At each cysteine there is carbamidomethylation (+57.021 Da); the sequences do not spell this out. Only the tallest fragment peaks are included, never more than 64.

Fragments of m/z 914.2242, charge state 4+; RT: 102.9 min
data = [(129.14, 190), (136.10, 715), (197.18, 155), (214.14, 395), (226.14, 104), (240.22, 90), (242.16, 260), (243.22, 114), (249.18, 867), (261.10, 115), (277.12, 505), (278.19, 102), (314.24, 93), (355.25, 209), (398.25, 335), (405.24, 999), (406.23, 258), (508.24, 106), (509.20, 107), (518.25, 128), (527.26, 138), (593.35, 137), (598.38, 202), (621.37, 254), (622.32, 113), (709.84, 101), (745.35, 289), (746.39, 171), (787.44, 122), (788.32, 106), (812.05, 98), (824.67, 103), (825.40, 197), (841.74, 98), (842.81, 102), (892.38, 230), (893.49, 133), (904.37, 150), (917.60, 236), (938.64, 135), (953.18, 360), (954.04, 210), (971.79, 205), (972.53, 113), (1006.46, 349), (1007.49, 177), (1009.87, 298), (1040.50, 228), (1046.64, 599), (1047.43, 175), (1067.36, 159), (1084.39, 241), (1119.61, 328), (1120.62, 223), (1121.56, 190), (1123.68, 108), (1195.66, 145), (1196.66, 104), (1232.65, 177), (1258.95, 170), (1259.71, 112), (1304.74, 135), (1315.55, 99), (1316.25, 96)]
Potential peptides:
  YLQIPDTGHLGFIEKPQEVNAAILNFFAEHGGK (very high)
Mods: none
Elemental formula: C169H253N43O48
Monoisotopic mass: 3652.8678 Da
Precursor error: -0.0 ppm
Bonds covered: 14 of 32
Neutral mass: 3652.868 Da
Assignments:
ion	m/z
y3	261.10
y4	398.25
y5	527.26
y7	745.35
y8	892.38
y9	1006.46
y10	1119.61
y11	1232.65
y18^2+	971.79
y23^2+	1258.95
y29^3+	1046.64
b2	277.12
b3	405.24
b4	518.25
b11	1195.66
y1-18	129.14
a2	249.18
y6 or b11^2+	598.38
immonium Y	136.10
b3 13C	406.23
y7 13C	746.39
y8 13C	893.49
b11 13C	1196.66

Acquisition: The biological material was derived from Mycolicibacterium smegmatis. Recorded for this sample: material: whole cells; medium: Middlebrook 7H9; time: mid-exponential phase (OD600 0.8); genotype: wild type. The peptides come from proteins digested with trypsin. Data were collected on Orbitrap Fusion. Expect fragment mass errors of up to 0.5 m/z.